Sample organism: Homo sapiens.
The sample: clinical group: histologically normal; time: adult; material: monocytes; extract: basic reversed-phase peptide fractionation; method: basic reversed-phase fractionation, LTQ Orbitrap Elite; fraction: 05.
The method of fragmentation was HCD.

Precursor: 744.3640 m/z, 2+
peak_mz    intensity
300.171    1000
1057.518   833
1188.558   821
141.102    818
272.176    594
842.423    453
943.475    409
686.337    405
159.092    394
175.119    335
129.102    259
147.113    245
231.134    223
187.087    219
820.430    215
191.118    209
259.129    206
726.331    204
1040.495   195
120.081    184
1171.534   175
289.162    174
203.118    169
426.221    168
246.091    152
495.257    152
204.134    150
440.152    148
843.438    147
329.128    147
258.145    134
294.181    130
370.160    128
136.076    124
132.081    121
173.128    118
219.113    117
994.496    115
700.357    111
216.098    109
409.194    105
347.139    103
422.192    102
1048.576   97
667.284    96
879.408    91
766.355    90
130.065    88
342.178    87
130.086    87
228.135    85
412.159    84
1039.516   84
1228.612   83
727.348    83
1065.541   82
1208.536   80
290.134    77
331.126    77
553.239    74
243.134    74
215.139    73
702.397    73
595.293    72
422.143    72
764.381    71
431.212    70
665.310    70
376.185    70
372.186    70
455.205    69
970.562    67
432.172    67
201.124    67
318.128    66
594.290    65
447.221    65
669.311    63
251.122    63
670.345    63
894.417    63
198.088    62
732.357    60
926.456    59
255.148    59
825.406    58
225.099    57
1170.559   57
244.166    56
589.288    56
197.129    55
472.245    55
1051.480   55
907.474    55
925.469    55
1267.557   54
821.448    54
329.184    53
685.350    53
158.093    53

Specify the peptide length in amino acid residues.
Residues: 12.

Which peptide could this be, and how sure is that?
- LWMNTVGPYHNR 0.99

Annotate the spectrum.
m/z 136.076: imm. Y
m/z 158.093: y1-17
m/z 159.092: imm. W
m/z 173.128: internal TV-28
m/z 175.119: y1
m/z 198.088: internal NT-18
m/z 201.124: internal TV
m/z 216.098: internal NT
m/z 246.091: internal MN
m/z 258.145: internal TVG
m/z 272.176: a2
m/z 289.162: y2
m/z 290.134: internal WM-28
m/z 300.171: b2
m/z 318.128: internal WM
m/z 329.128: internal MNT-18
m/z 347.139: internal MNT
m/z 372.186: y6(2+)
m/z 409.194: y3-17
m/z 426.221: y3
m/z 431.212: b3
m/z 432.172: internal WMN
m/z 455.205: internal GPYH
m/z 472.245: y8(2+)
m/z 589.288: y4
m/z 669.311: y5-17
m/z 686.337: y5
m/z 726.331: y6-17
m/z 825.406: y7-17
m/z 842.423: y7
m/z 925.469: y8-18
m/z 926.456: y8-17
m/z 943.475: y8
m/z 1039.516: y9-18
m/z 1040.495: y9-17
m/z 1057.518: y9
m/z 1171.534: y10-17
m/z 1188.558: y10

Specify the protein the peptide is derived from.
Transmembrane 9 superfamily member 3 (TM9SF3, Q9HD45), residues 43 to 54.

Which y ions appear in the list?
y1, y2, y3, y4, y5, y6, y7, y8, y9 and y10.

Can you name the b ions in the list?
b2 and b3.